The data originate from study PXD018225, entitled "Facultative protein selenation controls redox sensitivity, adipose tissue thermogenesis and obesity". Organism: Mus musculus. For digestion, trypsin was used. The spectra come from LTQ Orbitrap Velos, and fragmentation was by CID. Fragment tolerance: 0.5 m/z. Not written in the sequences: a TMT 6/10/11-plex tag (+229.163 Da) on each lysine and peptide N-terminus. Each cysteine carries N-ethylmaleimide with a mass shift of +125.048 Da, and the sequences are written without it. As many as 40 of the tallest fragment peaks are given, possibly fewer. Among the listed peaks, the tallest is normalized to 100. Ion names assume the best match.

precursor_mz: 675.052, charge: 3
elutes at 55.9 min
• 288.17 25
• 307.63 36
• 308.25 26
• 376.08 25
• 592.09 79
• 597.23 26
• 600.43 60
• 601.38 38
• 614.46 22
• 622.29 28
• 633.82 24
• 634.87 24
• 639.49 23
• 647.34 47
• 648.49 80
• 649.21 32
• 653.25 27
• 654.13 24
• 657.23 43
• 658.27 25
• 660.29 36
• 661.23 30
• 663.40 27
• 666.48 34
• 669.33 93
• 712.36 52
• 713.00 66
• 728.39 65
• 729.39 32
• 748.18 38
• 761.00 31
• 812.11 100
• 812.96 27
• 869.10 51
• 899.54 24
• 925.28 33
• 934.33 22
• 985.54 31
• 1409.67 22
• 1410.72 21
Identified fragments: {"y2 +LR": 288.17, "y5 +AQI": 600.43, "y6 +Q": 728.39, "y9 +SGL": 985.54, "y11++ +VC": 657.23, "y12 +P": 1409.67, "b3 +RVE": 614.46, "b3++": 307.63, "b8++": 592.09, "b9++ +L": 648.49, "b10++ +Q": 712.36, "b11++ +A": 748.18, "b12++ +Q": 812.11, "b14++ +IL": 925.28, "b3-NH3": 597.23, "b9-H2O++": 639.49, "p-H2O+++": 669.33, "y6 isotope": 729.39, "y12 isotope": 1410.72}
Best match: RVEPVCSGLQAQILR (very strong, 99%)
Monoisotopic mass: 2022.1247 Da
Backbone bonds with an ion: 10 of 14
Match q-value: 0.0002
Protein: MICOS complex subunit Mic25 (Chchd6, Q91VN4)
Residues: 230-244
Organism: Mus musculus
Order not fixed by the main ion series: R1-E3, V5-C6, S7-G8